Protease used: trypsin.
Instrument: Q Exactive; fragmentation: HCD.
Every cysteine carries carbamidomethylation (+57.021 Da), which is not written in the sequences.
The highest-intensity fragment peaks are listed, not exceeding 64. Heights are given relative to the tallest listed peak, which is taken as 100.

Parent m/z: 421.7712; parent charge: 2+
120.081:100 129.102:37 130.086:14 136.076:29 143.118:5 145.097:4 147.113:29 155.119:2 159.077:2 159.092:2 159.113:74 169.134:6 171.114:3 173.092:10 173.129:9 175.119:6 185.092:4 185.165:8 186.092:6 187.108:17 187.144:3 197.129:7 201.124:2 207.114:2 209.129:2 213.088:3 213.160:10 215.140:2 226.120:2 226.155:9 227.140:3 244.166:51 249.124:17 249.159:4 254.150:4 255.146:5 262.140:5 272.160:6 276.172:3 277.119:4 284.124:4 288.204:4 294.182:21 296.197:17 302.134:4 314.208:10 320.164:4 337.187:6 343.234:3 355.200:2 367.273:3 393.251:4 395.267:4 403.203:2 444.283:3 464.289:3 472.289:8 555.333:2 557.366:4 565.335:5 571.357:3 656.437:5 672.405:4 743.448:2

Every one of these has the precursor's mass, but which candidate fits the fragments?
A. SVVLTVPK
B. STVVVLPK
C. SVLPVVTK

Best fit: A
Tally of matched b and y ions: 7 for A, 2 for B and 3 for C.

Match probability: 0.99
Fragment assignments: 159.113 -> a_2, 244.166 -> y_2, 129.102 -> y_1-H2O, 147.113 -> y_1, 187.108 -> b_2, 296.197 -> int. VLT-H2O, 130.086 -> y_1-NH3, 314.208 -> int. VLT, 226.155 -> y_2-H2O, 656.437 -> y_6, 557.366 -> y_5, 343.234 -> y_3, 444.283 -> y_4, 227.140 -> y_2-NH3